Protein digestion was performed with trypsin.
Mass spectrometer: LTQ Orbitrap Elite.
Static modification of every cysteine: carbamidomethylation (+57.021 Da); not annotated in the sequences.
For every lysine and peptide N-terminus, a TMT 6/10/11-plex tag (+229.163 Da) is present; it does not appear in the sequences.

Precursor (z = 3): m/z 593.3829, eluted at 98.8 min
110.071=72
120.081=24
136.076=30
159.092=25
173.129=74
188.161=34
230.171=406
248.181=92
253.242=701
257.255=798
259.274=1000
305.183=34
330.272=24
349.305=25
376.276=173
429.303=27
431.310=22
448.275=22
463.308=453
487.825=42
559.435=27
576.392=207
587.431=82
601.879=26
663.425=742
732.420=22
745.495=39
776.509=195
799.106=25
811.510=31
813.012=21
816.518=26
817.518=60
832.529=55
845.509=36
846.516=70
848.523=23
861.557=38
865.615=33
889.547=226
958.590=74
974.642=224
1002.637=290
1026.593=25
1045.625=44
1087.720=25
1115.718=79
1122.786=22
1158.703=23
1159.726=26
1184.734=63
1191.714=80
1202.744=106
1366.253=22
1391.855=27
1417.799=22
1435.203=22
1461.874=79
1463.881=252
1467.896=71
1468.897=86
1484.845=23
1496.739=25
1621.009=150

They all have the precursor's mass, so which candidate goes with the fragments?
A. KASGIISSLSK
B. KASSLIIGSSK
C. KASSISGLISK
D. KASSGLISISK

Option D.

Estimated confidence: near certain, 99%
Fragment annotation: 663.43 (y4); 463.31 (y2); 230.17 (cleaved tag); 1002.64 (b6); 889.55 (b5); 974.64 (a6); 576.39 (y3); 776.51 (y5); 376.28 (y1); 1202.74 (b8); 587.43 (b1); 1191.71 (y10); 1115.72 (b7); 1184.73 (b8-H2O); 832.53 (b4); 745.50 (b3); 861.56 (a5); 559.44 (a1); 601.88 (b8^2); 1087.72 (a7)